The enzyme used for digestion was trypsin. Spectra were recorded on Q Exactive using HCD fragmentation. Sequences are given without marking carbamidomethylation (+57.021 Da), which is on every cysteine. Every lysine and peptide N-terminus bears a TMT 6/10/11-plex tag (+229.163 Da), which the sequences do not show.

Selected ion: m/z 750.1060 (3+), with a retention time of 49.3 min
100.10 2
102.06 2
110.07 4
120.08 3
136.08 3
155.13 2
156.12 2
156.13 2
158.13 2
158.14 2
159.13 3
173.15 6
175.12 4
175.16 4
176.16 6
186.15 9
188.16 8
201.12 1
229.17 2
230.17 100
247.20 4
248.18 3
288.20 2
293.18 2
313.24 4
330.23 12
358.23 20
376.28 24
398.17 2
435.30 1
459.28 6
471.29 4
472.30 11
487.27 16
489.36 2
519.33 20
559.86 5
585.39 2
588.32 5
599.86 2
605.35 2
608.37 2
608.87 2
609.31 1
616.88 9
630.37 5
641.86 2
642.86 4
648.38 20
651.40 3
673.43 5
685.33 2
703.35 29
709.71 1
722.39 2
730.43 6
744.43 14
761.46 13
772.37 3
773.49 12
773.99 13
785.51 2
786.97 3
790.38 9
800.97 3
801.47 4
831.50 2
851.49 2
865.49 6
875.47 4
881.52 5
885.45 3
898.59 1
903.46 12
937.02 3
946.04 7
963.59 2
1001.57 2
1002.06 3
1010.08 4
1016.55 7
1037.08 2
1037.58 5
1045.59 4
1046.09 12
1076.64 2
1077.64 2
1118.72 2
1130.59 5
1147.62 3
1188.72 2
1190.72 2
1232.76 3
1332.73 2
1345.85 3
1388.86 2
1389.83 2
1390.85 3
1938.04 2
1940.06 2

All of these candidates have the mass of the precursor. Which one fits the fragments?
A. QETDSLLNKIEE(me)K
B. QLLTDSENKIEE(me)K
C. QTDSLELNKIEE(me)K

The answer is A, QETDSLLNKIEE(me)K. The counts of b and y ions that match are 25 for A, 16 for B and 20 for C.

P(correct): 90%
Annotated peaks:
mz,ion
230.17,cleaved tag
703.35,b4
376.28,y1
519.33,y2
648.38,y3
358.23,b1
487.27,b2
744.43,b9++
761.46,y4
773.99,y9++ isotope
330.23,a1
903.46,b6
773.49,y9++
790.38,b5
616.88,y6++
1016.55,b7
946.04,y12++
459.28,a2
865.49,b11++
673.43,y7++
588.32,b3
630.37,y3-H2O
1130.59,b8
559.86,y5++
881.52,y11++
801.47,b10++ isotope
875.47,a6
800.97,b10++
937.02,b12++
1232.76,y6
1345.85,y7
885.45,b6-H2O
772.37,b5-H2O
1118.72,y5
585.39,int LNK
685.33,b4-H2O
608.87,y6-NH3++ isotope
608.37,y6-NH3++
102.06,imm E
201.12,int SL